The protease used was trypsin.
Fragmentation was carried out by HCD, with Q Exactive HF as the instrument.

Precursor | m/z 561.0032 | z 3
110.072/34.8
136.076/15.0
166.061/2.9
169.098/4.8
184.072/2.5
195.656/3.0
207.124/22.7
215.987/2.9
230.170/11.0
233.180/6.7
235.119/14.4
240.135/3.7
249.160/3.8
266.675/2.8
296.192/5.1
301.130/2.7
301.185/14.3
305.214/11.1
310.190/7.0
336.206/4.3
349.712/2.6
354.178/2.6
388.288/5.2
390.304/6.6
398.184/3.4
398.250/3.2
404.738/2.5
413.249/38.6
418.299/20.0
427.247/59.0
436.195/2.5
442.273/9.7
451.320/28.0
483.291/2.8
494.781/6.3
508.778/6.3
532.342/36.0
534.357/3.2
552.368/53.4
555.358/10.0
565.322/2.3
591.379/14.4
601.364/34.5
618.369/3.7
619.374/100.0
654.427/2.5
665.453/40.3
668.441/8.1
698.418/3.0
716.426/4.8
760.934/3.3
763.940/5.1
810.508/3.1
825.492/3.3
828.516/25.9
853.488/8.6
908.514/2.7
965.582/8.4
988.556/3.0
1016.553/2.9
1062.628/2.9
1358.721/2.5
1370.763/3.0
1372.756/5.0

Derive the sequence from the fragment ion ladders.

Neutral precursor mass: 1679.988 Da, from m/z 561.0032 at charge 3+.

For the y series, read from the C-terminus and start from water plus a proton (19.018):
y1 451.320: +432.302 = K(+304.21)
y2 552.368: +101.048 = T
y3 665.453: +113.085 = L/I
y4 828.516: +163.063 = Y
y5 965.582: +137.066 = H
y6 1062.628: +97.046 = P
From the end of the y ladder to the whole peptide (MH+): 618.37 = an open gap

b ladder (N-terminus first), start = proton (1.007):
b1 418.299: +417.292 = L/I with the terminal +304.21
b2 532.342: +114.043 = N
b3 619.374: +87.032 = S
b4 716.426: +97.052 = P
b5 853.488: +137.062 = H
b6 1016.553: +163.065 = Y
From the final b ion to the full peptide (MH+, water subtracted): 646.43 = an open gap

With a calculated mass of 1679.986 Da, [TMTpro]-INSPHYLTK[TMTpro] is the matched peptide. The masses do not tell L from I, so that choice is not read from the ladders.

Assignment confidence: almost certain, 99%
Marked peaks: {"451.320": "y1", "552.368": "y2", "665.453": "y3", "828.516": "y4", "965.582": "y5", "483.291": "y5(2+)", "1062.628": "y6", "418.299": "b1", "532.342": "b2", "619.374": "b3", "716.426": "b4", "853.488": "b5", "427.247": "b5(2+)", "1016.553": "b6", "508.778": "b6(2+)", "565.322": "b7(2+)", "534.357": "y2-H2O", "810.508": "y4-H2O", "601.364": "b3-H2O", "698.418": "b4-H2O", "390.304": "a1", "591.379": "a3", "825.492": "a5", "988.556": "a6", "207.124": "PH-CO internal", "235.119": "PH internal", "301.130": "HY internal", "398.184": "PHY internal", "436.195": "NSPH internal", "110.072": "imm H", "136.076": "imm Y", "305.214": "tag ion"}